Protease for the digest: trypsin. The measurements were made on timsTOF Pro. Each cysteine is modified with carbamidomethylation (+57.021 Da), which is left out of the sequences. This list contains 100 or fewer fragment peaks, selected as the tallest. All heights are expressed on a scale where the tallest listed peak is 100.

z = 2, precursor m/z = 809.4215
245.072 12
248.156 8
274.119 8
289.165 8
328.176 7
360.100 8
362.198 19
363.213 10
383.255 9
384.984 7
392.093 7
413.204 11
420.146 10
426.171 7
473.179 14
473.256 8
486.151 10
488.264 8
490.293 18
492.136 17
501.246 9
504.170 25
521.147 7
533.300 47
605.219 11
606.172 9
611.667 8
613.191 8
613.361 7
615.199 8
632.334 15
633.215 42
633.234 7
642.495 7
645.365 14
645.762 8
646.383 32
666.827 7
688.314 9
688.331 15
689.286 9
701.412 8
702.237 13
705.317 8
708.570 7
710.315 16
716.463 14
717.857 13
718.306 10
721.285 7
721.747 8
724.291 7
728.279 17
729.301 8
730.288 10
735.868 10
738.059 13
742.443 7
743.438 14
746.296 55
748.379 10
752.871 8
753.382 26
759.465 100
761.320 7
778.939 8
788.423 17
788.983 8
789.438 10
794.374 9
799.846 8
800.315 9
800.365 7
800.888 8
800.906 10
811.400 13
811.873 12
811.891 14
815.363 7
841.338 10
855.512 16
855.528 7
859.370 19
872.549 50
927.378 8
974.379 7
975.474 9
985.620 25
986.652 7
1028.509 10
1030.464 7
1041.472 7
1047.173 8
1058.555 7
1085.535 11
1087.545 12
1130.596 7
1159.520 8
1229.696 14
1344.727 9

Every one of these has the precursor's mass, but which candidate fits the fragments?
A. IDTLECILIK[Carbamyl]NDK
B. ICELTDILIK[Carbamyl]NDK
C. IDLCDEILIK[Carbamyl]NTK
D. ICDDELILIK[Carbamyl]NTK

Choice D (ICDDELILIK[Carbamyl]NTK). Per candidate, the matched b and y ions number 0 for A, 2 for B, 9 for C and 14 for D.

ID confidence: fairly confident, 90%
Labelled peaks: y2 +TK (248.156); y3 +N (362.198); y4 +K[Carbamyl] (533.300); y5 +I (646.383); y6 +L (759.465); y7 +I (872.549); y8 +L (985.620); y10 +DE (1229.696); y11 +D (1344.727); y12++ +C (752.871); b2 +IC (274.119); b4 +DD (504.170); b5 +E (633.215); b6 +L (746.296); b7 +I (859.370); b9 +LI (1085.535); y6-NH3 (742.443); y7-NH3 (855.528); b5-H2O (615.199); b6-H2O (728.279); a5 (605.219); p-NH3++ (800.906); internal DDE (360.100); internal DDEL (473.179)